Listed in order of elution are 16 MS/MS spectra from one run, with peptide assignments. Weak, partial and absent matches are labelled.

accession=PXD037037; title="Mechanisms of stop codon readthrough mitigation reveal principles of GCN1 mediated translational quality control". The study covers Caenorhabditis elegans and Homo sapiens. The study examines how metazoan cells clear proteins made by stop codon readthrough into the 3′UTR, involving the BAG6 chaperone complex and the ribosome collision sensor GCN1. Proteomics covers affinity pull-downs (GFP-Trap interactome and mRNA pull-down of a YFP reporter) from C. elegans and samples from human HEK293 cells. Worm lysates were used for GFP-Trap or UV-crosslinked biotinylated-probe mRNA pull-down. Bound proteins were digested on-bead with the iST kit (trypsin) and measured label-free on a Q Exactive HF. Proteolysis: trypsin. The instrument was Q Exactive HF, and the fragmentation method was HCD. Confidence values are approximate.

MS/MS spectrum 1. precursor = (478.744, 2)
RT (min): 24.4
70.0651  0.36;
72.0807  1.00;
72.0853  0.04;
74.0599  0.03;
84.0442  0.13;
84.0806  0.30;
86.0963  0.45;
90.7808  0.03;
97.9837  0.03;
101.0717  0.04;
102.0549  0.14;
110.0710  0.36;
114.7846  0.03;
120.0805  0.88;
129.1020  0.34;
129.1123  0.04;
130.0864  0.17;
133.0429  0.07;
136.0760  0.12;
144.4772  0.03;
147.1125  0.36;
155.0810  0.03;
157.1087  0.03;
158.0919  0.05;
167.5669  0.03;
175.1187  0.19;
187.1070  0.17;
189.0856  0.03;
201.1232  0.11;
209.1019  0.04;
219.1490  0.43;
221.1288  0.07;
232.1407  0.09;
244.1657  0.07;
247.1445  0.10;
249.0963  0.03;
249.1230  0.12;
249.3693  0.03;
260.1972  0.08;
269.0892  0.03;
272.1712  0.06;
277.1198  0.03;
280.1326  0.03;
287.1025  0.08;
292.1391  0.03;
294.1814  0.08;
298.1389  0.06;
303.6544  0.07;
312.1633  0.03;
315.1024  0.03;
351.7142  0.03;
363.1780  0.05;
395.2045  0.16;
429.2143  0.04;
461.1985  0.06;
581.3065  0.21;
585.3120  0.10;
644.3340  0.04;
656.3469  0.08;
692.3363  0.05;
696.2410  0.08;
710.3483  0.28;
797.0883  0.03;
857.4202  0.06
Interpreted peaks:
175.12 → y1+
232.14 → y2+
395.20 → y3+
581.31 → y4+
710.35 → y5+
857.42 → y6+
429.21 → y6++
247.14 → b2+
363.18 → b5++
157.11 → y1-H2O+
158.09 → y1-NH3+
692.34 → y5-H2O+
219.15 → a2+
249.12 → internal FE-CO
277.12 → internal FE
72.08 → immonium V
84.04 → immonium E-H2O
102.05 → immonium E
120.08 → immonium F
129.11 → immonium R
136.08 → immonium Y
Interpretation: VFEK[+58.0055]YGR - leaning

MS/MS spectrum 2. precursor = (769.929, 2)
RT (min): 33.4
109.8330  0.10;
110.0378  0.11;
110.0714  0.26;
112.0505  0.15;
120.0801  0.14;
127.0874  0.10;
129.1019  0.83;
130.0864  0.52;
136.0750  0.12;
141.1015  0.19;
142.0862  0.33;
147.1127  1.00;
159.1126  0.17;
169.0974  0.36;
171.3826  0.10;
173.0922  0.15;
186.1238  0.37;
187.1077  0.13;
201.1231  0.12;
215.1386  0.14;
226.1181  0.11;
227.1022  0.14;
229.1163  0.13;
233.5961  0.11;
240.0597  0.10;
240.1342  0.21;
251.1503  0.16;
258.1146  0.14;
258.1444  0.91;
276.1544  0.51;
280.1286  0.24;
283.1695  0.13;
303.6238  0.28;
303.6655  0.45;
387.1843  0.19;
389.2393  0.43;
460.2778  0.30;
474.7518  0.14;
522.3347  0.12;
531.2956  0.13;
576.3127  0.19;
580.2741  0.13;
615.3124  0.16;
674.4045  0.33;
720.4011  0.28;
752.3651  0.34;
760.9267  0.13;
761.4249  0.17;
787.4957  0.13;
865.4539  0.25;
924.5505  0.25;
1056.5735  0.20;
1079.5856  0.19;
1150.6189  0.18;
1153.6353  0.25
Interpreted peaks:
147.11 → y1+
276.15 → y2+
389.24 → y3+
460.28 → y4+
674.40 → y6+
787.50 → y7+
924.55 → y8+
173.09 → b2+
615.31 → b5+
752.37 → b6+
865.45 → b7+
1079.59 → b9+
1150.62 → b10+
129.10 → y1-H2O+
130.09 → y1-NH3+
258.14 → y2-H2O+
474.75 → b8-H2O++
531.30 → b9-H2O++
760.93 → parent-H2O++
761.42 → parent-NH3++
215.14 → internal IT
251.15 → internal HI
110.07 → immonium H
Interpretation: ATEK[+57.0215]QHITLALEK - leaning

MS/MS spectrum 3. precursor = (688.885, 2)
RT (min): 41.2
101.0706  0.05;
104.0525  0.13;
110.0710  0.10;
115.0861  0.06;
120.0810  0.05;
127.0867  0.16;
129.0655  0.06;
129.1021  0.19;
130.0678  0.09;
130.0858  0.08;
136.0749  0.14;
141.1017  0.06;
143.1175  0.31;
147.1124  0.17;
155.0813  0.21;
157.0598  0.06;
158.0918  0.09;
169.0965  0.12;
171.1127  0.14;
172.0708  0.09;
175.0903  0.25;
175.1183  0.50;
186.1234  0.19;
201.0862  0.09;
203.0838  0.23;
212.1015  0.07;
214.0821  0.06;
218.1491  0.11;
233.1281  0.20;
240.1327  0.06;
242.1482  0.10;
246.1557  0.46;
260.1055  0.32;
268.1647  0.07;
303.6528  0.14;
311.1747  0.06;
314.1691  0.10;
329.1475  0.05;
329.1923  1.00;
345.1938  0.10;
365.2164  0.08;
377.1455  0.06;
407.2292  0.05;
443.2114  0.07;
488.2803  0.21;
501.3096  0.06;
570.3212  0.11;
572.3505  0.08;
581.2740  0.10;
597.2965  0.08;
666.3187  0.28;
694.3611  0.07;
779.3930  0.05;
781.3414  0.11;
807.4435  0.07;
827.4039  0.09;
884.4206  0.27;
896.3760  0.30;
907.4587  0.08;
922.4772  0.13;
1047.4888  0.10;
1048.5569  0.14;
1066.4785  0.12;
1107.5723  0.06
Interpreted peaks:
175.12 → y1+
329.19 → y3+
581.27 → y5+
694.36 → y6+
807.44 → y7+
922.48 → y8+
1107.57 → y9+
171.11 → b2+
570.32 → b5+
158.09 → y1-NH3+
143.12 → a2+
110.07 → immonium H
Interpretation: GIVK[+57.0215]DIIHDPGR - leaning; else GLVK[+57.0215]DIIHDPGR - doubtful
These differ only by I and L, which have the same mass.

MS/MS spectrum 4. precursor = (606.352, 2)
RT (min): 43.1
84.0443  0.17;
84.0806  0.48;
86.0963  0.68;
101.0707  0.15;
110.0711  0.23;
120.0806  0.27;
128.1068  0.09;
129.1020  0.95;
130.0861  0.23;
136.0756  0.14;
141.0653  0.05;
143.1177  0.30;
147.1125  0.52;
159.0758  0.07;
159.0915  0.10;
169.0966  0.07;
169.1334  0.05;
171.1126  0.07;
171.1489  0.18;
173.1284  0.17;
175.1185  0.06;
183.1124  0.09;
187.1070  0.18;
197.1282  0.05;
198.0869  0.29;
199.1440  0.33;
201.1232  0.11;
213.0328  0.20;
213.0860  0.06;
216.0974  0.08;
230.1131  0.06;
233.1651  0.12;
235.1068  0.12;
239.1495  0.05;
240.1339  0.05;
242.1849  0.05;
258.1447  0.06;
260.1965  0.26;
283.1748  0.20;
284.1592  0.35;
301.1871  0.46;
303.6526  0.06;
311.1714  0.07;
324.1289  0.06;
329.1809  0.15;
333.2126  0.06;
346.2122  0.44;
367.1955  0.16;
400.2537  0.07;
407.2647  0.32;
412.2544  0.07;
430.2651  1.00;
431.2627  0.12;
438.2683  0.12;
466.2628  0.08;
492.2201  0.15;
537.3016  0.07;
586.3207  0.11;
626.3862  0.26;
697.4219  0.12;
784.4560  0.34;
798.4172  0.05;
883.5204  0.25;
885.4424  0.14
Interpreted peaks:
147.11 → y1+
333.21 → y2+
430.27 → y3+
626.39 → y5+
697.42 → y6+
784.46 → y7+
883.52 → y8+
159.08 → b2+
216.10 → b3+
329.18 → b4+
586.32 → b7+
129.10 → y1-H2O+
130.09 → y1-NH3+
412.25 → y3-H2O+
141.07 → b2-H2O+
198.09 → b3-H2O+
311.17 → b4-H2O+
301.19 → a4+
240.13 → internal VSA-H2O
258.14 → internal VSA
84.08 → immonium K-NH3
86.10 → immonium L/I
Interpretation: GTGIVSAPVPK[+58.0055]K - leaning

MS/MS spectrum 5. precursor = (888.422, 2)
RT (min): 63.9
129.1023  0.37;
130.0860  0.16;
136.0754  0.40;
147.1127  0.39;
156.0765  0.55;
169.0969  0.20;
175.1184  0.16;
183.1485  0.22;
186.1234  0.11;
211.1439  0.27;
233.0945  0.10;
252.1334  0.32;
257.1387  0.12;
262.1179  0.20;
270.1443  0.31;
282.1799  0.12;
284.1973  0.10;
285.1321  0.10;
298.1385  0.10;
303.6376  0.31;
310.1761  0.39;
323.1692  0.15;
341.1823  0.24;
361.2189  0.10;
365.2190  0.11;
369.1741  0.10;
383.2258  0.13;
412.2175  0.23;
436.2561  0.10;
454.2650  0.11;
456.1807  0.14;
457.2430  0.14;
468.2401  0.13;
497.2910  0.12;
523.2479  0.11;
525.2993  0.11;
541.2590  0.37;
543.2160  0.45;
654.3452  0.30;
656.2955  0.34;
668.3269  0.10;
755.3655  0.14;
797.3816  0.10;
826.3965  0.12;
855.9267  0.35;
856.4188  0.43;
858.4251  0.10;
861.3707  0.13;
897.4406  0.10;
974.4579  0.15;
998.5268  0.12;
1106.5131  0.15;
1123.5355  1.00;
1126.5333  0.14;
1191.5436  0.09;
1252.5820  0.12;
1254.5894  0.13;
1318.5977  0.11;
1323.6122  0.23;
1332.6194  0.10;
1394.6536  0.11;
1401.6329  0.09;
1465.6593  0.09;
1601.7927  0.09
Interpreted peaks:
147.11 → y1+
310.18 → y2+
457.24 → y3+
861.37 → b7+
974.46 → b8+
1318.60 → b11+
1465.66 → b12+
129.10 → y1-H2O+
130.09 → y1-NH3+
897.44 → y7-NH3+
797.38 → b7-CH4SO+
1126.53 → b10-CH4SO+
1254.59 → b11-CH4SO+
136.08 → immonium Y
Interpretation: M[+15.9949]REELGELSEQFYK selected as M+1 - leaning

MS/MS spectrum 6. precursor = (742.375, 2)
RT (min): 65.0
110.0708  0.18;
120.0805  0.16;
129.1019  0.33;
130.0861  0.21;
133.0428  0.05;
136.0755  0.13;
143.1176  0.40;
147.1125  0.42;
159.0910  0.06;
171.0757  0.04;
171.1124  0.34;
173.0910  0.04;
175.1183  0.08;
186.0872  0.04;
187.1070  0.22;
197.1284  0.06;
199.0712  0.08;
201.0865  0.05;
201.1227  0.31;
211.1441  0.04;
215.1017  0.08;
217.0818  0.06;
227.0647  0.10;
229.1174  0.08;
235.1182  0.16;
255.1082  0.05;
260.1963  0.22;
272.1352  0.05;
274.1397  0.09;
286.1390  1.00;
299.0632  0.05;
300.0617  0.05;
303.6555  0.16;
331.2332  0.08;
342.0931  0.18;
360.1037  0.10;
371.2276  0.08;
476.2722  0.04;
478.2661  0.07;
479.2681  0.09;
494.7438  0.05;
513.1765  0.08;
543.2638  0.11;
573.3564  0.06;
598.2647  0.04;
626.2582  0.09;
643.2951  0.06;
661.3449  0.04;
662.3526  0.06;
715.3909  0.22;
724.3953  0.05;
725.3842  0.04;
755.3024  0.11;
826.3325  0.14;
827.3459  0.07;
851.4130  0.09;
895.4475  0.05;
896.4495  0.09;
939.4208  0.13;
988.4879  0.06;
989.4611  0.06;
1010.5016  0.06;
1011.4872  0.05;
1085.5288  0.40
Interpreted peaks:
147.11 → y1+
260.20 → y2+
331.23 → y3+
573.36 → y5+
851.41 → y7+
494.74 → y8++
1085.53 → y9+
543.26 → y9++
171.11 → b2+
286.14 → b3+
129.10 → y1-H2O+
130.09 → y1-NH3+
478.27 → b5-H2O+
143.12 → a2+
173.09 → internal EA-CO
187.11 → internal VD-CO
201.09 → internal EA
201.12 → internal DI-CO
211.14 → internal IP
215.10 → internal VD
229.12 → internal DI
235.12 → internal PH
513.18 → internal PHM[+31.9898]D
626.26 → internal PHM[+31.9898]DI
755.30 → internal PHM[+31.9898]DIE
110.07 → immonium H
Interpretation: AVDIPHM[+31.9898]DIEALK - fairly confident
Backbone bonds with an ion: 9 of 12

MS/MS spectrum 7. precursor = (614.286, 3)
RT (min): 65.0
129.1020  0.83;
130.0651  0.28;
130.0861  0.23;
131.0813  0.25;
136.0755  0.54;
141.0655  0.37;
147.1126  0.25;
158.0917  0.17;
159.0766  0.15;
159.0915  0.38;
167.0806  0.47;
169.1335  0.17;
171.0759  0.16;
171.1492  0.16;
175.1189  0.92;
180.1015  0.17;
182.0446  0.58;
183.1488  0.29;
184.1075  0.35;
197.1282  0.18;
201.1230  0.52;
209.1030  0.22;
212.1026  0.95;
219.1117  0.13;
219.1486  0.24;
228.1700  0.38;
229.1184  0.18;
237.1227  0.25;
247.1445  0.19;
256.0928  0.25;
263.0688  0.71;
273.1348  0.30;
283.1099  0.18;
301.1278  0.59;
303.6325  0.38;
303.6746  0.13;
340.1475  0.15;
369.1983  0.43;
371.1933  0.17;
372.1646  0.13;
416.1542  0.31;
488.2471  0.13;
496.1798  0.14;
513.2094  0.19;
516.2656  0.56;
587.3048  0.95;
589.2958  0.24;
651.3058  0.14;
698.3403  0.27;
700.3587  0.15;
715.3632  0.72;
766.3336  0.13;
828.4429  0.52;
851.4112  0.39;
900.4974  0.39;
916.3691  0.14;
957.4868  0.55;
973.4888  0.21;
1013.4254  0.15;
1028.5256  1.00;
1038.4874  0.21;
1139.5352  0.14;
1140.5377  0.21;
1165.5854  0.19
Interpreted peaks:
175.12 → y1+
369.20 → y3+
516.27 → y4+
587.30 → y5+
715.36 → y6+
828.44 → y7+
957.49 → y8+
1028.53 → y9+
1165.59 → y10+
212.10 → b2+
513.21 → b4+
158.09 → y1-NH3+
698.34 → y6-NH3+
496.18 → b4-NH3+
184.11 → a2+
209.10 → internal HA
219.11 → internal AF
273.13 → internal NW-CO
301.13 → internal NW
371.19 → internal EIQ
372.16 → internal YHA
416.15 → internal NWD
136.08 → immonium Y
159.09 → immonium W
Interpretation: PNWDYHAEIQAFGHR - confident
Backbone bonds with an ion: 11 of 14

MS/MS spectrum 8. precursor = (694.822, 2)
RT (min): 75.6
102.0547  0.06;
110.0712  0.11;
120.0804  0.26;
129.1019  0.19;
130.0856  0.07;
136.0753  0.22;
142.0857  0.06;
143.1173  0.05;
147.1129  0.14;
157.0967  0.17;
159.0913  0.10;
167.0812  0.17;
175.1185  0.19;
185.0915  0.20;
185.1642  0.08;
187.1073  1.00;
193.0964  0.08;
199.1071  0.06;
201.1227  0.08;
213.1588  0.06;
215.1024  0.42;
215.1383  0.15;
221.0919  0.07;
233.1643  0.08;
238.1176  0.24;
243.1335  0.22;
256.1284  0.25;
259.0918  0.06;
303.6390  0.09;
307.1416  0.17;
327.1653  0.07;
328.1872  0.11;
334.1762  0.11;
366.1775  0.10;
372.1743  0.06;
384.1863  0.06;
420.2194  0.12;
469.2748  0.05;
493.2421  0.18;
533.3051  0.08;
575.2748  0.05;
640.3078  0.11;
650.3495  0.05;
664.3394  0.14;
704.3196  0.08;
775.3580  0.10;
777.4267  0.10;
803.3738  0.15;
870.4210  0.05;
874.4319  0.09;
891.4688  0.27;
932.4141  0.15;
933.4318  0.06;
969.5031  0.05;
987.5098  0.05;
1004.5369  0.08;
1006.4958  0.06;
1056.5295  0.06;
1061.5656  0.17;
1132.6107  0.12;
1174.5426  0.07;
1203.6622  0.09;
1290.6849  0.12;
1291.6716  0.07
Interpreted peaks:
147.11 → y1+
307.14 → y2+
493.24 → y3+
640.31 → y4+
803.37 → y5+
932.41 → y6+
1174.54 → y8+
215.10 → b2+
328.19 → b3+
129.10 → y1-H2O+
130.09 → y1-NH3+
187.11 → a2+
372.17 → internal IEE
102.05 → immonium E
120.08 → immonium F
136.08 → immonium Y
Interpretation: DVIEEYFK[+58.0055]C[+57.0215]K - leaning

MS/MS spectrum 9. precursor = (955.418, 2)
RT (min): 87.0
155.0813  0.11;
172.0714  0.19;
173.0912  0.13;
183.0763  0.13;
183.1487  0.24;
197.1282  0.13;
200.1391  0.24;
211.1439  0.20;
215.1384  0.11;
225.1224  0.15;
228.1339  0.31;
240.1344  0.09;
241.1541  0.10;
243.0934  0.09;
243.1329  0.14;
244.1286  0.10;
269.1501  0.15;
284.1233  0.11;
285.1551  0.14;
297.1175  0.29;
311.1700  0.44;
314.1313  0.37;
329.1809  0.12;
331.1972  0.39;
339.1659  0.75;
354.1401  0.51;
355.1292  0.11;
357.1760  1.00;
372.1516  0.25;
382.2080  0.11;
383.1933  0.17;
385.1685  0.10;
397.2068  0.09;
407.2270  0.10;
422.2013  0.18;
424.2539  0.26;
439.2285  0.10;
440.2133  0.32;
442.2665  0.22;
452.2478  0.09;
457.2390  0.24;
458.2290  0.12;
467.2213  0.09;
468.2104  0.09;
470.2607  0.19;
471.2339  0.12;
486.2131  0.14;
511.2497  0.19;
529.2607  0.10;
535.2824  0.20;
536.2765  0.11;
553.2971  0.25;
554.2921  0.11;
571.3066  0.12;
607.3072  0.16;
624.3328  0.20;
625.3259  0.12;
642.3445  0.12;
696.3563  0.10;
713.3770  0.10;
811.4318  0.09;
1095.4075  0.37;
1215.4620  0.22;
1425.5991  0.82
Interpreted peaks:
331.20 → y3+
1215.46 → y10+
1425.60 → y12+
372.15 → b4+
183.08 → b2-H2O+
297.12 → b3-H2O+
354.14 → b4-H2O+
355.13 → b4-NH3+
467.22 → b5-H2O+
468.21 → b5-NH3+
173.09 → a2+
285.16 → internal NGL
382.21 → internal NGLP
Interpretation: EANGLPIMESN[+0.9840]C[+57.0215]FDPSK - leaning

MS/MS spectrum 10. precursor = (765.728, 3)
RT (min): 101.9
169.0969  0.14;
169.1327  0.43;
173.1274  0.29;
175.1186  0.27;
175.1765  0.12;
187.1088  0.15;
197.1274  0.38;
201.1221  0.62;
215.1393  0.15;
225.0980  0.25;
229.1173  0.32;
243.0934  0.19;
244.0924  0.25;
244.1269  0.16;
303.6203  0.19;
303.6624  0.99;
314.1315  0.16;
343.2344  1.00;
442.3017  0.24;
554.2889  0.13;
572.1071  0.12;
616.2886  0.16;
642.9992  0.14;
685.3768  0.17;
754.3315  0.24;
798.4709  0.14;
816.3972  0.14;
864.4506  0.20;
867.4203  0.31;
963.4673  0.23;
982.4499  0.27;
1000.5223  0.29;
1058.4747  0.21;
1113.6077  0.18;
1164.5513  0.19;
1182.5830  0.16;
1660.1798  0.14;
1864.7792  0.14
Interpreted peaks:
343.23 → y3+
442.30 → y4+
685.38 → y6+
798.47 → y7+
1000.52 → y9+
1113.61 → y10+
244.13 → b2+
754.33 → b7+
867.42 → b8+
982.45 → b9+
1182.58 → b11+
1164.55 → b11-H2O+
Interpretation: DKLD[-18.0106]GNELDLSLSDLNEVPVK - leaning; else DKLDGNE[-18.0106]LDLSLSDLNEVPVK - doubtful; else D[-18.0106]KLDGNELDLSLSDLNEVPVK - doubtful
The peaks do not settle the modification site.

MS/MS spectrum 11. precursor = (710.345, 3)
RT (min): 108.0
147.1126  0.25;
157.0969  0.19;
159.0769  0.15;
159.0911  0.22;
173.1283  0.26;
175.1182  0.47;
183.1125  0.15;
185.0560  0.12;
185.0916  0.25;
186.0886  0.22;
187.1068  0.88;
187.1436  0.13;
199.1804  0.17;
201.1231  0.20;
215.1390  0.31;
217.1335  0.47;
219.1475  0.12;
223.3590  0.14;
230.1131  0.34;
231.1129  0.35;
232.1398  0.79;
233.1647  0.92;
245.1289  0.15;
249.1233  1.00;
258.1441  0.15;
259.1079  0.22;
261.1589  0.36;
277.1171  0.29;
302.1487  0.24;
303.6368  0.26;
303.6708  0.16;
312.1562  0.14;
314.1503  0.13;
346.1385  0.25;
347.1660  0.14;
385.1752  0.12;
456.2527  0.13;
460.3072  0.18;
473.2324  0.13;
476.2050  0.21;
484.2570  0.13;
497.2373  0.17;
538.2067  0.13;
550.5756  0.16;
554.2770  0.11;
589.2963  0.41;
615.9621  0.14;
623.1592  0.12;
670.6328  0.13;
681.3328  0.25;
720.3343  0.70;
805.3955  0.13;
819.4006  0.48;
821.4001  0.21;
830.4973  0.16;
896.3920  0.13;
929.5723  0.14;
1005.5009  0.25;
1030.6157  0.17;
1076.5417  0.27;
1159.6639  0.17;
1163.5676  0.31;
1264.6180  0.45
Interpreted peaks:
175.12 → y1+
232.14 → y2+
347.17 → y3+
476.21 → y4+
589.30 → y5+
720.33 → y6+
819.40 → y7+
1005.50 → y8+
1076.54 → y9+
1163.57 → y10+
1264.62 → y11+
277.12 → b2+
259.11 → b2-H2O+
346.14 → b3-H2O+
249.12 → a2+
258.14 → internal GSI
302.15 → internal PFG
Interpretation: EFSPFGSITSAK[+58.0055]VMLEDGR - leaning

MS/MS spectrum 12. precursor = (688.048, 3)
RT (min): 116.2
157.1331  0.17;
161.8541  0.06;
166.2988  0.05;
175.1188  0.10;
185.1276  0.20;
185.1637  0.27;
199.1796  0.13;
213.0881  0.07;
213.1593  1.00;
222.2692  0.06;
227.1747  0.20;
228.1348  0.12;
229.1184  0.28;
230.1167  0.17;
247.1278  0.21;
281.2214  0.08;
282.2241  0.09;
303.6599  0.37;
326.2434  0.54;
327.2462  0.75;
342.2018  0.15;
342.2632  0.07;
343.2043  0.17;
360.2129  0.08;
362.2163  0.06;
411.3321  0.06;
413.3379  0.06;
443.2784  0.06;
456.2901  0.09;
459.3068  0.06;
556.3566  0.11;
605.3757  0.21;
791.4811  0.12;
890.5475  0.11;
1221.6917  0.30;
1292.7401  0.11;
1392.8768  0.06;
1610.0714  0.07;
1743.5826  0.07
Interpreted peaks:
175.12 → y1+
605.38 → y5+
791.48 → y6+
890.55 → y7+
1221.69 → y10+
1292.74 → y11+
185.13 → b2+
157.13 → a2+
Interpretation: LAETQNIAPSFVK[+58.0055]GFLLR - tentative

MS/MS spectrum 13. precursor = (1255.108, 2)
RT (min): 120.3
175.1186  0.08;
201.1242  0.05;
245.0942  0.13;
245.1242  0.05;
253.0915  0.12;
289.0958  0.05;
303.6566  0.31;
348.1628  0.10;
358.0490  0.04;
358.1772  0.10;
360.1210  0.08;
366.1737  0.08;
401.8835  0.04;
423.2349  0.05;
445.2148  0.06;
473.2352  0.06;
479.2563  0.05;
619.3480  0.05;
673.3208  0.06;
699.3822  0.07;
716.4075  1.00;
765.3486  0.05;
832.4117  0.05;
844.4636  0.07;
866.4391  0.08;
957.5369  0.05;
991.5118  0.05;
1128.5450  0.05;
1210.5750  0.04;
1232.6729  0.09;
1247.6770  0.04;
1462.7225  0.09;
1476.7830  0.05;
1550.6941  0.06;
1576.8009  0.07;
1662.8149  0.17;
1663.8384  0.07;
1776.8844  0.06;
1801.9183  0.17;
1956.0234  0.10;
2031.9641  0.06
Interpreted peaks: none
Interpretation: no reliable match

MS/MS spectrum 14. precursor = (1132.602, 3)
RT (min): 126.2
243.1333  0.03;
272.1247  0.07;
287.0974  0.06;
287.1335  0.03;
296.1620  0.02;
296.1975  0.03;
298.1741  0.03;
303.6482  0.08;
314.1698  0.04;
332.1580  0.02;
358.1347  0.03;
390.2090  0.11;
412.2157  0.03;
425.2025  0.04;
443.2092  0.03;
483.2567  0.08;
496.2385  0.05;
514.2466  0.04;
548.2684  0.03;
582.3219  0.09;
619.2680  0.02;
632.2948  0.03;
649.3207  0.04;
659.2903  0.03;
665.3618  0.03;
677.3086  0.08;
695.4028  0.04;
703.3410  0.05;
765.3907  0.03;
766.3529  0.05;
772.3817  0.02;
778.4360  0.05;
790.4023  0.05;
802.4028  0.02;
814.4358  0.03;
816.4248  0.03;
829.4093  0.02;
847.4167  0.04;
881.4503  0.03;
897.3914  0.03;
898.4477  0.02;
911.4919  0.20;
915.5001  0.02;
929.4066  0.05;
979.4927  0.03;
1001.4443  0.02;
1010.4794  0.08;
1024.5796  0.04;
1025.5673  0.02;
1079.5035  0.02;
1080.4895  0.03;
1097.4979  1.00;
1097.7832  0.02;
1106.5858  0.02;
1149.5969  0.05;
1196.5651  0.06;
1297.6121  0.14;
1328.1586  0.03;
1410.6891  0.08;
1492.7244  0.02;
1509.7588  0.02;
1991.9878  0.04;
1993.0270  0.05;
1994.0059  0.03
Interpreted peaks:
911.49 → y8+
1024.58 → y9+
548.27 → y5-NH3+
Interpretation: VQDIVTAN[+0.9840]PWNTIALLC[+57.0215]GAFLALFKAAEFAK selected as M+2 - doubtful; else VQDIVTANPWN[+0.9840]TIALLC[+57.0215]GAFLALFKAAEFAK selected as M+2 - doubtful; else VQDIVTANPWNTIALLC[+57.0215]GAFLALFKAAEFAK selected as M+3 - doubtful; else VQ[+0.9840]DIVTANPWNTIALLC[+57.0215]GAFLALFKAAEFAK selected as M+2 - doubtful
Either deamidation, or the instrument picked a heavier isotope.

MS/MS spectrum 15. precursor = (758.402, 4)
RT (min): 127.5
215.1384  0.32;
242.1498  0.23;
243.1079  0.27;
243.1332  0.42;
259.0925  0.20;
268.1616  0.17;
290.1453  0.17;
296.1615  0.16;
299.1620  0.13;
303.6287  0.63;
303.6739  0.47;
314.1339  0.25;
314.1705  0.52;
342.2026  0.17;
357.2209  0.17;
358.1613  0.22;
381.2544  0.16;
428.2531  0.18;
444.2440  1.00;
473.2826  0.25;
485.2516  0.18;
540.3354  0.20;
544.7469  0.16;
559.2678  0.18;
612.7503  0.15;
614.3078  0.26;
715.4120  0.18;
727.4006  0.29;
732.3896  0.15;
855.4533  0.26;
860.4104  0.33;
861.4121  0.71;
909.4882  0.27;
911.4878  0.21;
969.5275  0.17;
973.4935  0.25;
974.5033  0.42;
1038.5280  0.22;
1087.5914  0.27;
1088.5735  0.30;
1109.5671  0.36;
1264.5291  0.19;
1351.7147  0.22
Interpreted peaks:
473.28 → y4+
715.41 → y6+
909.49 → y7+
1038.53 → y8+
1109.57 → y9+
732.39 → y12++
1088.57 → y19++
614.31 → b5+
727.40 → b6+
855.45 → b7+
485.25 → b9++
243.11 → internal QGG
342.20 → internal EVI
358.16 → internal LED
Interpretation: KLEDQLQGGQLEEVILQAEH[+57.0215]ELNLAR - tentative

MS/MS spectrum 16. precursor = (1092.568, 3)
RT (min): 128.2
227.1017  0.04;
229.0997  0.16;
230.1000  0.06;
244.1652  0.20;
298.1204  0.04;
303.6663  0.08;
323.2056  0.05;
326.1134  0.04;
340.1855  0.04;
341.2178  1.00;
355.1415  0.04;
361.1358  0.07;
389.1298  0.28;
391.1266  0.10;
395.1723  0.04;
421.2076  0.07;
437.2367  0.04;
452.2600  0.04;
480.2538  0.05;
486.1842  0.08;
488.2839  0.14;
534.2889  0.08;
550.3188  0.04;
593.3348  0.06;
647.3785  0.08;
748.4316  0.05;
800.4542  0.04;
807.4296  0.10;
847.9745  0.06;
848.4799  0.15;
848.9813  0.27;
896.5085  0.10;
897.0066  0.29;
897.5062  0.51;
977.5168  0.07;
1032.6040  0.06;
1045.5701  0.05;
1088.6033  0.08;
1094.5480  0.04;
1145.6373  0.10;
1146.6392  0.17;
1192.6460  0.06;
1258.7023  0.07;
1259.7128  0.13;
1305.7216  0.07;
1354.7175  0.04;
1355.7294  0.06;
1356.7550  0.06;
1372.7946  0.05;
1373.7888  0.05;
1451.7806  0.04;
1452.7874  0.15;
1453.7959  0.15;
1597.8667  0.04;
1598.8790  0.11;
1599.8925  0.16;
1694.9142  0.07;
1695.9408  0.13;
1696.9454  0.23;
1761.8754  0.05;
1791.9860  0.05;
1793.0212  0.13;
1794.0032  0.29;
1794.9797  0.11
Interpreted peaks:
1761.88 → y16+
480.25 → b5+
593.33 → b6+
807.43 → b8+
1094.55 → b20++
244.17 → a3+
452.26 → a5+
Interpretation: SIAAHLVDPLNM[+15.9949]HVTWSDIAGLDDVITDLK - tentative